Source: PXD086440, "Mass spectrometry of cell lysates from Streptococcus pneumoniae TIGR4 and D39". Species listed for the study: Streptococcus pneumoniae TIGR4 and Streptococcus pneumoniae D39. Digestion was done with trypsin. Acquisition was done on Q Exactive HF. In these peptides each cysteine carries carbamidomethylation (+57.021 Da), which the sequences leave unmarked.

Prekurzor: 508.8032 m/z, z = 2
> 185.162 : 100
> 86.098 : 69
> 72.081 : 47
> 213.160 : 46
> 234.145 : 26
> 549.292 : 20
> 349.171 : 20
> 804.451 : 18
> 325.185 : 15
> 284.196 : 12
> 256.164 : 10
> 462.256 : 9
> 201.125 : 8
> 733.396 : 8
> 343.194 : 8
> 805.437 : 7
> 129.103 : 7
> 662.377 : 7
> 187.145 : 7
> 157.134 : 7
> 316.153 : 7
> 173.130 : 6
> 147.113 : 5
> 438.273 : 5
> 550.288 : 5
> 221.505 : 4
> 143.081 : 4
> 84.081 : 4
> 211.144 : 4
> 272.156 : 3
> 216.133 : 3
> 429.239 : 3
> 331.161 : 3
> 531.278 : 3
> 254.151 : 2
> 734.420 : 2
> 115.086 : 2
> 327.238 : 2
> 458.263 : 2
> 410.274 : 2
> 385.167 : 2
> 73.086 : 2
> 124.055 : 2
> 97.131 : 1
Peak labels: 72.081 [imm V]; 73.086 [imm V 13C]; 84.081 [imm K-NH3]; 86.098 [imm L/I]; 115.086 [internal AA-CO]; 129.103 [y1-H2O+]; 143.081 [internal AA]; 147.113 [y1+]; 173.130 [internal LS-CO]; 185.162 [a2+]; 201.125 [internal LS]; 213.160 [b2+]; 216.133 [y2-H2O+]; 234.145 [y2+]; 256.164 [internal LAA]; 284.196 [b3+]; 316.153 [internal SID]; 331.161 [y3-H2O+]; 349.171 [y3+]; 462.256 [y4+]; 531.278 [y5-H2O+]; 549.292 [y5+]; 662.377 [y6+]; 733.396 [y7+]; 804.451 [y8+]
Rank 1: VLAALSIDSK, 99%
PTMs: none | Elemental formula: C45H81N11O15 | Theoretical neutral mass: 1015.5914 Da | Precursor error: +0.5 ppm | Share of listed intensity explained: 84% | From protein: Large ribosomal subunit protein uL4 (rplD, Q04MN5) | Residues: 142-151 | Protein's organism: Streptococcus pneumoniae | Stretches of unproven order: V1-L2